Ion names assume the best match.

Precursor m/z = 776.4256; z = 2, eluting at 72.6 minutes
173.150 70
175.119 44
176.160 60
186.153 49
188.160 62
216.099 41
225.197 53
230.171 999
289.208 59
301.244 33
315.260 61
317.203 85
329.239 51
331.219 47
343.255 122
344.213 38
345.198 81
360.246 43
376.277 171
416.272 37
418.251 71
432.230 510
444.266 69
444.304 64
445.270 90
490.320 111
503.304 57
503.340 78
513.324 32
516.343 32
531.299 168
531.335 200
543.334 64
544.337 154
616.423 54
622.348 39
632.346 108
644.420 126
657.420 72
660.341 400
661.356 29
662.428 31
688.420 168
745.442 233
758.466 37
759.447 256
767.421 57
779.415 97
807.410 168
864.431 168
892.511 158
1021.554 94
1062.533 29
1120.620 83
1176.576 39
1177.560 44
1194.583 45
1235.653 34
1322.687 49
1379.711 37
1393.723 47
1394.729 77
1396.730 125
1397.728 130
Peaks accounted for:
- 216.099: int(TN)
- 230.171: cleaved tag
- 289.208: a1
- 317.203: b1
- 376.277: y1
- 432.230: b2
- 490.320: y2
- 503.304: a3
- 531.299: b3
- 632.346: a4
- 660.341: b4
- 688.420: y4
- 745.442: y5
- 767.421: precursor-H2O++
- 779.415: a5
- 807.410: b5
- 864.431: b6
- 892.511: y6
- 1021.554: y7
- 1062.533: b8
- 1120.620: y8
- 1176.576: b9
- 1235.653: y9
Potential peptides: {"(+229.16)-SDVEFGPTNK(+229.16)": "99%"}
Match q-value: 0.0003
Organism: Saccharomyces cerevisiae
Order not shown by the fragments: P7-T8

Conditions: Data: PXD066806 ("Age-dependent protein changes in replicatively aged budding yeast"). Material from Saccharomyces cerevisiae was analysed. Experimental condition: strain: BY4743 (diploid); material: isolated nuclei. The proteins had been digested by trypsin. The mass spectrometer was Q Exactive.